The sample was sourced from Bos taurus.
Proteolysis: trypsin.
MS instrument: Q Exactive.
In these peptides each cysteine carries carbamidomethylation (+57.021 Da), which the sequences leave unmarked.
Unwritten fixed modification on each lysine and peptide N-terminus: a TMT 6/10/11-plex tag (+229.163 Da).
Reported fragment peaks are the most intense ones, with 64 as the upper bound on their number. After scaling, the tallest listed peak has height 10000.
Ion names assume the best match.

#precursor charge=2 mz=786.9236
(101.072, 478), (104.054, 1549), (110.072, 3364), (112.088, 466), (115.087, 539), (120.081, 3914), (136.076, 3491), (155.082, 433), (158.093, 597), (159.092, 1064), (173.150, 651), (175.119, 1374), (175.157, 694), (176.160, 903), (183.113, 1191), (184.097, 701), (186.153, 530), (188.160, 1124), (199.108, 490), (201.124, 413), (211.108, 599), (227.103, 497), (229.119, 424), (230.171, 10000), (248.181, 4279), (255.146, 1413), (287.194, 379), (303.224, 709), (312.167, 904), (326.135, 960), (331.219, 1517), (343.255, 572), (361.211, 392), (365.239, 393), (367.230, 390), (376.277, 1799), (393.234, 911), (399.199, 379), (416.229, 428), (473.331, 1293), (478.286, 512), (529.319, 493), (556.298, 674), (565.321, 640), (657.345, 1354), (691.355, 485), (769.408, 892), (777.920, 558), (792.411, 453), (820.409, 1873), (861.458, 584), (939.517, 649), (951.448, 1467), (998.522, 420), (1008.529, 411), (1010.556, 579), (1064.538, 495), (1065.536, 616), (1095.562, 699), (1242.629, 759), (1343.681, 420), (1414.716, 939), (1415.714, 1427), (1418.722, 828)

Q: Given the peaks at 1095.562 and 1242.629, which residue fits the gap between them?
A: The step is 147.067; phenylalanine (F) has residue mass 147.068 and matches it.

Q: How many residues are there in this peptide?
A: 13 residues long.

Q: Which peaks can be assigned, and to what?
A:
  175.119 y1
  416.229 y4
  691.355 y7
  861.458 y9
  1008.529 y10
  1095.562 y11
  1242.629 y12
  331.219 b1
  478.286 b2
  565.321 b3
  769.408 b5
  939.517 b7
  1010.556 b8
  158.093 y1-NH3
  255.146 y2-NH3
  312.167 y3-NH3
  399.199 y4-NH3
  303.224 a1
  777.920 precursor-H2O++
  112.088 imm(R-NH3)
  120.081 imm(F)
  230.171 tag ion

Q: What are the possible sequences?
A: TFSFGLGAFSGPR
Posterior probability: 0.99
Alternative assignments: none

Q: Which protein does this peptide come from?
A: Amine oxidase [copper-containing] 3 (AOC3, Q9TTK6), residues 336 to 348; number of other genes with the same peptide: 3.

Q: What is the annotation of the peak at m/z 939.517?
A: m/z 939.517, ion b7, the first 7 residues (TFSFGLG), charge 1+.

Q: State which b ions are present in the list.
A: b1, b2, b3, b5, b7 and b8.